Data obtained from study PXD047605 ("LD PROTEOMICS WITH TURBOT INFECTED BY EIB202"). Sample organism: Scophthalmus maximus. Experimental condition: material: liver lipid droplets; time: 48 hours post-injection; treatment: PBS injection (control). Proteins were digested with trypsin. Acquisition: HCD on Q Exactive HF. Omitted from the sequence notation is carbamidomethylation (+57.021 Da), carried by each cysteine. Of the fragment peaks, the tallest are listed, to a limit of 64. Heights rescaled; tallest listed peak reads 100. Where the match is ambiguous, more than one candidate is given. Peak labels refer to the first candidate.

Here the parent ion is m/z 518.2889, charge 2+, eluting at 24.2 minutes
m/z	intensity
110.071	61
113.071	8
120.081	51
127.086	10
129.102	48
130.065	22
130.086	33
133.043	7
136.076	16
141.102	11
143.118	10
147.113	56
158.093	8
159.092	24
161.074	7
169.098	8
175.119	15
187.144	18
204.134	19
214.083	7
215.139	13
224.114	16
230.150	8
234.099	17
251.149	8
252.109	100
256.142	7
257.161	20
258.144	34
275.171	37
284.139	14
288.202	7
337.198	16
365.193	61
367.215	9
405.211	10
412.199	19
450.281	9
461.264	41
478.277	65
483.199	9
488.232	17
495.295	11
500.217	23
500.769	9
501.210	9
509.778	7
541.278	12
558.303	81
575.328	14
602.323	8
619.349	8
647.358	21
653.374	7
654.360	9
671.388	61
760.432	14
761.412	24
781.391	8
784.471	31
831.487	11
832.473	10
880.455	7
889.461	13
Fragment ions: y1 (147.113), y2 (275.171), y4 (558.303), y5 (671.388), y6 (784.471), y7^2 (461.264), b3 (252.109), b4 (365.193), b5 (478.277), b6 (575.328), b7 (761.412), b8 (889.461), y1-18 (129.102), y1-17 (130.086), y2-18 (257.161), y2-17 (258.144), y4-17 (541.278), y5-17 (654.360), b3-18 (234.099), a3 (224.114), a4 (337.198), a5 (450.281), prec-17^2 (509.778), internal-HI (251.149), internal-PW-28 (256.142), internal-PW (284.139), internal-PWQ (412.199), immonium H (110.071), immonium W (159.092)
Peptide matches:
- GGHILPWQK, probability 99%
Chemical formula: C49H74N14O11; Monoisotopic mass: 1034.5661 Da; Mass error: -2.8 ppm; Backbone bonds with an ion: 7 of 8; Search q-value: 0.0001